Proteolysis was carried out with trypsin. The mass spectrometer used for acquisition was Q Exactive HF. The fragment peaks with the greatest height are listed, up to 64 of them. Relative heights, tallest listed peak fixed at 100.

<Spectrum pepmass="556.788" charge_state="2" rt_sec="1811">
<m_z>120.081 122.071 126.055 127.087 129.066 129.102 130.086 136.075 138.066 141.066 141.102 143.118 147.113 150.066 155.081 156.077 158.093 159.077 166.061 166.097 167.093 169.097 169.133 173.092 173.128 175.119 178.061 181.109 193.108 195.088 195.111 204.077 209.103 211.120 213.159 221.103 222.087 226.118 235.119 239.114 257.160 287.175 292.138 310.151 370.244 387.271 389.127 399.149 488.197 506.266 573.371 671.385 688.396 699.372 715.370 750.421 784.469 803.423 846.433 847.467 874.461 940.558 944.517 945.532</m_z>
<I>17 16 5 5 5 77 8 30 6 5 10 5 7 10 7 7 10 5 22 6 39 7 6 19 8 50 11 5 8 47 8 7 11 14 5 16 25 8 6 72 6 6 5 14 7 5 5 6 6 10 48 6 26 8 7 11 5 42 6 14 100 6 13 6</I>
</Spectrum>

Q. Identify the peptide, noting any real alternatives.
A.
1) THADDSVLVR [secure, 99%]

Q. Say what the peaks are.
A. 175.119 -> y(1), 387.271 -> y(3), 573.371 -> y(5), 688.396 -> y(6), 803.423 -> y(7), 874.461 -> y(8), 506.266 -> y(9)(2+), 239.114 -> b(2), 310.151 -> b(3), 158.093 -> y(1)-NH3, 257.160 -> y(2)-NH3, 370.244 -> y(3)-NH3, 221.103 -> b(2)-H2O, 292.138 -> b(3)-H2O, 211.120 -> a(2), 181.109 -> int(HA-CO), 209.103 -> int(HA), 213.159 -> int(VL), 389.127 -> int(ADDS)